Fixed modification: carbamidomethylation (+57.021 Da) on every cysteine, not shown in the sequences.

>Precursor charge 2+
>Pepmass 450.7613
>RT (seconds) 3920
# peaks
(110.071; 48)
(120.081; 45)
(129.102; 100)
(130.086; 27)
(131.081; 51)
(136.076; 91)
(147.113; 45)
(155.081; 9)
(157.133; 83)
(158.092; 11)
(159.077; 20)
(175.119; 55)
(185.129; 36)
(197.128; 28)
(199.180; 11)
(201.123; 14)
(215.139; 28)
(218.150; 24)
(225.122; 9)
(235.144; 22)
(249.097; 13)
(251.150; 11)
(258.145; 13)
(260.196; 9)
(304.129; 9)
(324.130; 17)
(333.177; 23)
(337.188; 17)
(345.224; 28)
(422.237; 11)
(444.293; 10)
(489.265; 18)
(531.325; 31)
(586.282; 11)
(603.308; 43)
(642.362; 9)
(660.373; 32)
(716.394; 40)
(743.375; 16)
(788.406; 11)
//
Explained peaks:
  147.113 y1+
  218.150 y2+
  333.177 y3+
  489.265 y5+
  603.308 y6+
  716.394 y7+
  185.129 b2+
  129.102 y1-H2O+
  130.086 y1-NH3+
  201.123 y2-NH3+
  586.282 y6-NH3+
  157.133 a2+
Top candidate: ALLNGVDAK - high
Modifications: none; Chemical formula: C39H69N11O13; Calculated mass: 899.5076 Da; Intensity explained: 41%; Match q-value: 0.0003; Protein: Ubiquitin carboxyl-terminal hydrolase 36 (Usp36, B1AQJ2); Residues: 649-657; Protein's organism: Mus musculus

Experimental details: The sample was obtained from Mus musculus. The peptides result from digestion with trypsin. Acquired on Orbitrap Exploris 480 with HCD.